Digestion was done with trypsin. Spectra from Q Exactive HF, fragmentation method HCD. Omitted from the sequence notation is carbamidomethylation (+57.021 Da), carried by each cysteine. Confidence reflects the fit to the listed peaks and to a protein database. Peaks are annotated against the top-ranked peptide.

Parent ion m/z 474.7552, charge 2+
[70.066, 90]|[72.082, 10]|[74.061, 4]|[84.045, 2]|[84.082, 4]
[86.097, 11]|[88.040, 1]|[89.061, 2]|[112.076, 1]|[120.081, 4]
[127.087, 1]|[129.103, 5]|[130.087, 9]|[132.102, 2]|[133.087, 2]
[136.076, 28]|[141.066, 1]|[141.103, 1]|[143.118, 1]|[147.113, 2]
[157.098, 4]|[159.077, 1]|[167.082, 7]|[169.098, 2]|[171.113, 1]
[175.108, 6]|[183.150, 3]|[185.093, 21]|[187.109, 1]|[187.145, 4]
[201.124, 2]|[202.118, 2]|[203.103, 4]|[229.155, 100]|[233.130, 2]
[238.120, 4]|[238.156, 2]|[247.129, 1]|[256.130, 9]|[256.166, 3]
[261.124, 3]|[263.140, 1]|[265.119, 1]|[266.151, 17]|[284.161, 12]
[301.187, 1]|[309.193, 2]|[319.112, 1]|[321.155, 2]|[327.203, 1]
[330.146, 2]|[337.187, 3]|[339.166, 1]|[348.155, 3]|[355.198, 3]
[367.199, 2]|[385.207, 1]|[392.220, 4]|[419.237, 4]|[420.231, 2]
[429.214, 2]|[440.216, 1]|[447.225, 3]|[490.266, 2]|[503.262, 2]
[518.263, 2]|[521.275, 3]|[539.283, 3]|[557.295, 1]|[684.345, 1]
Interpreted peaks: Imm-P at 70.066; Imm-V at 72.082; a1 at 74.061; Imm-L/I at 86.097; y1 at 132.102; Imm-Y at 136.076; AP-CO internal at 141.103; AP internal at 169.098; a2 at 175.108; b2-H2O at 185.093; SV internal at 187.109; b2 at 203.103; y2 at 229.155; YP-CO internal at 233.130; b3-H2O at 256.130; YP internal at 261.124; VY internal at 263.140; PSV-H2O internal at 266.151; PSV internal at 284.161; APSV internal at 355.198; y3 at 392.220; b5-H2O at 440.216; PSVY internal at 447.225; b6-H2O at 539.283; b6 at 557.295
Best candidate: TTAPSVYPL
Confidence: probable, 95%
Modified residues: none
Molecular formula: C44H69N9O14
Precursor error: -0.6 ppm
Matched intensity: 76%
Measured neutral mass: 947.496 Da
Specificity: one end was not made by the enzyme